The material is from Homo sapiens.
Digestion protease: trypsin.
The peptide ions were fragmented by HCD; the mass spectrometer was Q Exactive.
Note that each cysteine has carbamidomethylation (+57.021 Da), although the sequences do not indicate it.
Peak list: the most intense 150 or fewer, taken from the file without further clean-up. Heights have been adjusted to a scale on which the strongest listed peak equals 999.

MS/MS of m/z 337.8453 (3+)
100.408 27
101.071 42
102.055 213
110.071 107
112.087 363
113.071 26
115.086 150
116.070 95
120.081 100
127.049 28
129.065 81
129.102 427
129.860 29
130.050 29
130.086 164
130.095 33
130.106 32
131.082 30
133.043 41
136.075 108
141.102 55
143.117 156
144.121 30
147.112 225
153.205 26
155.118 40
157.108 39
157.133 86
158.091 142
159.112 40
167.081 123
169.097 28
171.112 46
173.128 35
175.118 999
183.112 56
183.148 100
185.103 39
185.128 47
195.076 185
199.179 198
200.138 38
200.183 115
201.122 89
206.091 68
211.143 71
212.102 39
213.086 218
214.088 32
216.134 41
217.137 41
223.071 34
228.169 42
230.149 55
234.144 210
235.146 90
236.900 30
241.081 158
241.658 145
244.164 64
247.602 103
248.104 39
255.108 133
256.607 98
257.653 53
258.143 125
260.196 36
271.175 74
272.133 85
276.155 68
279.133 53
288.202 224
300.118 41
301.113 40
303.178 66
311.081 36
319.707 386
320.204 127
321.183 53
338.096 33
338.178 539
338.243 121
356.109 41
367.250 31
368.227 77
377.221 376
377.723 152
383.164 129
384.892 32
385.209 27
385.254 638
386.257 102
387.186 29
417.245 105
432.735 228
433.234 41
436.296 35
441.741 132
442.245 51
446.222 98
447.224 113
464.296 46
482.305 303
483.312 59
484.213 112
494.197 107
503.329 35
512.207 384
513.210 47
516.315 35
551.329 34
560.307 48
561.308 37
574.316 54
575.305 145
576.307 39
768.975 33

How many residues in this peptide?
8 residues in total.

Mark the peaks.
175.118 = y1, 385.254 = y3, 319.707 = y5++, 512.207 = b4-H2O, 377.221 = y6++, 112.087 = imm R-NH3, 482.305 = y4, 432.735 = y7-H2O++, 288.202 = y2, 102.055 = a1, 241.081 = b2-H2O, 377.723 = y6++ 13C, 241.658 = y4++, 158.091 = y1-NH3, 441.741 = y7++, 386.257 = y3 13C, 183.148 = int. PL-CO, 256.607 = b4-H2O++, 272.133 = int. DR, 368.227 = y3-NH3, 271.175 = y2-NH3, 211.143 = int. PL, 483.312 = y4 13C, 442.245 = y7++ 13C, 513.210 = b4-H2O 13C, 464.296 = y4-H2O, 433.234 = y7-H2O++ 13C, 356.109 = b3-H2O, 157.108 = y1-H2O

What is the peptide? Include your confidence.
EEDRPPLR
Confidence: firm
Runners-up: none